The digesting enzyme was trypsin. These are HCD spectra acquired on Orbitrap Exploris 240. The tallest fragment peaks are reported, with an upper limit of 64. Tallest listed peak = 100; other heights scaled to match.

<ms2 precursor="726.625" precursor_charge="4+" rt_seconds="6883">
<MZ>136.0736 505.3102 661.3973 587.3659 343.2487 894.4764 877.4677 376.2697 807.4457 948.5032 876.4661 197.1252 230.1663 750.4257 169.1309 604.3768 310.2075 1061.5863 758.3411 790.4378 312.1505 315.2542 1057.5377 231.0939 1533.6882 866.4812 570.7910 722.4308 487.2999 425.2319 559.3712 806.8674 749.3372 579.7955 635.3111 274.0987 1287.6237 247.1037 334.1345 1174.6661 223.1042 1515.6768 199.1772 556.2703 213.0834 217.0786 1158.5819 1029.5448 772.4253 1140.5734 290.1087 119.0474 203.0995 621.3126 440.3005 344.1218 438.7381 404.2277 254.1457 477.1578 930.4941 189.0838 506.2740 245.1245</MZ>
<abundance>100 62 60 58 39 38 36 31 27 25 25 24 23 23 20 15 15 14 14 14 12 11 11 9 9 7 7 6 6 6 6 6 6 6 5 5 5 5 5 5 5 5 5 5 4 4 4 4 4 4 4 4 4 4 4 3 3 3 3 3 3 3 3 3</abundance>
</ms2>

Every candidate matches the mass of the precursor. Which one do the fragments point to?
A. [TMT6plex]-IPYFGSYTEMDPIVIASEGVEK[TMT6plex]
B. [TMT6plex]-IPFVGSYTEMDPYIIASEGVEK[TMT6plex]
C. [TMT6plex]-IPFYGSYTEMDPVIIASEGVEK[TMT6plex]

Choice C, [TMT6plex]-IPFYGSYTEMDPVIIASEGVEK[TMT6plex]. The b and y ions that match come to 17 for A, 12 for B and 19 for C.

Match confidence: near certain, 99%
Interpreted peaks:
136.0736  imm. Y
505.3102  y2
661.3973  y4
587.3659  b3
343.2487  b1
894.4764  b6
877.4677  y6
376.2697  y1
807.4457  b5
948.5032  y7
876.4661  b6-H2O
197.1252  PV internal
230.1663  intact tag
750.4257  b4
169.1309  PV-CO internal
604.3768  y3
310.2075  PVI internal
1061.5863  y8
790.4378  y5
312.1505  DPV internal
315.2542  a1
1057.5377  b7
231.0939  TE internal
1533.6882  b11
866.4812  a6
722.4308  a4
487.2999  y2-H2O
425.2319  DPVI internal
559.3712  a3
274.0987  SEG internal
1287.6237  b9
1174.6661  y9
1515.6768  b11-H2O
213.0834  DP internal
217.0786  SE internal
1158.5819  b8
1029.5448  a7
772.4253  y5-H2O
1140.5734  b8-H2O
203.0995  TE-CO internal
440.3005  b2
344.1218  MDP internal
477.1578  TEMD internal
930.4941  y7-H2O
189.0838  SE-CO internal
245.1245  PF internal